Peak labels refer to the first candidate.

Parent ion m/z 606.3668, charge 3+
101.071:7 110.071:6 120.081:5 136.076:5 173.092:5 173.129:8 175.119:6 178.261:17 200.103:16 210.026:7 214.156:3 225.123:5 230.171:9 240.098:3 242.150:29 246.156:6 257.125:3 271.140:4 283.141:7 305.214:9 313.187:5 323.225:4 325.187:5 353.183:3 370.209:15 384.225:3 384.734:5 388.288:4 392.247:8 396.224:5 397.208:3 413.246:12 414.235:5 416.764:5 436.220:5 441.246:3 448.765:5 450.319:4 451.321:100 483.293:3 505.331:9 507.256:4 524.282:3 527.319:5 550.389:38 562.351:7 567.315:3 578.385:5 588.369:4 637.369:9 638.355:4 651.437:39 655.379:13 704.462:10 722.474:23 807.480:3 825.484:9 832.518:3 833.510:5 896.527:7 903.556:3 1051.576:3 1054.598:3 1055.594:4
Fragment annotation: 451.32 y1, 550.39 y2, 651.44 y3, 722.47 y4, 242.15 b2, 370.21 b3, 483.29 b4, 655.38 b6, 825.48 b8, 896.53 b9, 704.46 y4-H2O, 832.52 y5-H2O, 833.51 y5-NH3, 416.76 y5-H2O++, 903.56 y6-H2O, 225.12 b2-NH3, 353.18 b3-NH3, 567.32 b5-NH3, 637.37 b6-H2O, 638.36 b6-NH3, 807.48 b8-H2O, 214.16 a2, 173.09 internal TA, 200.10 internal AQ, 257.13 internal QQ, 271.14 internal AAQ, 313.19 internal ALGA, 414.24 internal QLTA, 101.07 immonium Q, 305.21 tag ion
Best hit: IQQLTALGAAQATVK[TMTpro]
Posterior probability: 99%
Could also be: none in contention
Elemental formula: C74[13C]7H142N20[15N]2O24
Calculated mass: 1816.0743 Da
Matched intensity: 67%
Bonds covered: 10 of 14
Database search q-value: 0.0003
Order taken from the database: I1-Q2, T5-A6, L7-G8, A10-Q11

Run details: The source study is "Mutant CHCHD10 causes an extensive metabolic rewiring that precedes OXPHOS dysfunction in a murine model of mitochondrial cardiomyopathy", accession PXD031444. The biological source of the sample is Mus musculus. Heart tissue was minced, homogenized and lysed in 9 M urea, 50 mM Tris pH 8 with phosphatase and protease inhibitors. LC-MS/MS was run on an Orbitrap Fusion Lumos. Proteins were digested with trypsin. MS2 spectra: HCD, acquired on Orbitrap Fusion Lumos.